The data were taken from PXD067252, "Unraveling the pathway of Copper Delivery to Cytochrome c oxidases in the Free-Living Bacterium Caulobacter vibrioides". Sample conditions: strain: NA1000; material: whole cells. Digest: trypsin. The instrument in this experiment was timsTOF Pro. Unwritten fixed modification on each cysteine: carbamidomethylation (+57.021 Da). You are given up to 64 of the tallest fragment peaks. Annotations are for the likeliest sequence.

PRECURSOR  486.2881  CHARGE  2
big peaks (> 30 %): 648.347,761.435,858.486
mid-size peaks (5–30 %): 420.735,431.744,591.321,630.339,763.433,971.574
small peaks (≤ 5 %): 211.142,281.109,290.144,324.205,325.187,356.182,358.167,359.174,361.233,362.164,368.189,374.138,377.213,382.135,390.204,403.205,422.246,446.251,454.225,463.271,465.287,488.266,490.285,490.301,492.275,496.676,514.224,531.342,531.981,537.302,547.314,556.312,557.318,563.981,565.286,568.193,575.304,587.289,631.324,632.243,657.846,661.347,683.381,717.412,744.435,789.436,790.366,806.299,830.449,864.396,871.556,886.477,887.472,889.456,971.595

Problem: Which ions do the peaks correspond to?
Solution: 490.285 = y4; 591.321 = y5; 648.347 = y6; 761.435 = y7; 858.486 = y8; 211.142 = b2; 630.339 = y6-18; 631.324 = y6-17; 420.735 = y8-18(2+); 971.574 = precursor

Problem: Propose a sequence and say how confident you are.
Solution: IPLGTMIAR
Chance of being right: 0.99

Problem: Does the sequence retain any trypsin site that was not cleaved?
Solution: Missed sites: 0.